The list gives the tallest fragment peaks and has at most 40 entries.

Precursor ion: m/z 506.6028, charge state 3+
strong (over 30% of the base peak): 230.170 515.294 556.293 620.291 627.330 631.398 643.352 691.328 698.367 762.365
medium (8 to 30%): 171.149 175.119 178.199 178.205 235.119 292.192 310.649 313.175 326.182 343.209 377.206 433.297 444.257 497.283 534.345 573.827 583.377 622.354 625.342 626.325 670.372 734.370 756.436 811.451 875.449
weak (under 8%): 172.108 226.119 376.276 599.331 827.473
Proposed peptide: (+229.16)-M(+15.99)QDAAIQATPAR (high, 99%)
Formula: C60[13C]4H109N18[15N]O21S
Precursor error: -0.3 ppm
Intensity explained: 77%
Species: Mus musculus
Fragment ions: 172.108 [y3^2], 175.119 [y1], 230.170 [whole tag], 313.175 [y6-18^2], 326.182 [y3-17], 343.209 [y3], 377.206 [b1], 444.257 [y4], 497.283 [y5-18], 515.294 [y5], 556.293 [b3-64], 620.291 [b3], 625.342 [y6-18], 626.325 [y6-17], 627.330 [b4-64], 643.352 [y6], 691.328 [b4], 698.367 [b5-64], 734.370 [a5], 756.436 [y7], 762.365 [b5], 811.451 [b6-64], 827.473 [y8], 875.449 [b6]

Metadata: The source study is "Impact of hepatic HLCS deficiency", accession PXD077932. Derived from Mus musculus. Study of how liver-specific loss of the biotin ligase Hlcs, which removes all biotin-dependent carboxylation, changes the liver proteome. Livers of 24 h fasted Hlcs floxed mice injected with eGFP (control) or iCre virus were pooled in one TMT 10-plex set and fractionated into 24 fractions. Sample conditions: run type: fraction series; material: liver; genotype: Hlcs floxed; time: 24 h fasted; tmt mix: eGFP-injected control and iCre-injected Hlcs liver knockout; fraction: 5. Proteolytic enzyme: trypsin. Data were collected with HCD fragmentation on Orbitrap Fusion Lumos.